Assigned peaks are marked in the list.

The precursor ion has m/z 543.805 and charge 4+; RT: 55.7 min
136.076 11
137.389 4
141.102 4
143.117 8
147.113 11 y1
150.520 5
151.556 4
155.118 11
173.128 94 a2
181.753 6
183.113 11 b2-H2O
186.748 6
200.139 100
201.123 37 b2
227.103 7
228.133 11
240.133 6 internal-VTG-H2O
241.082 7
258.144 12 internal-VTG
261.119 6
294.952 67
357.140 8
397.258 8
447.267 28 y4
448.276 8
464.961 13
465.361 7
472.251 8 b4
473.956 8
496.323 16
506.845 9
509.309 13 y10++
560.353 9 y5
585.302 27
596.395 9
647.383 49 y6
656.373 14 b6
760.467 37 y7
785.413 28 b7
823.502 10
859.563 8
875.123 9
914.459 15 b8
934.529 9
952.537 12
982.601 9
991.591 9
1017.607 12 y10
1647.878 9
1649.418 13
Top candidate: SLDRALEEAAVTGVLSLSGRK
Match probability: 0.99
Modifications: none
Matched intensity: 46%
Species: Homo sapiens
Observed mass: 2171.191 Da
Order not fixed by the main ion series: S1-L2, D3-R4, A5-L6, A9-V11, T12-V14, S18-R20

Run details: Sample source (organism): Homo sapiens. Digestion: trypsin. The fragmentation method was HCD.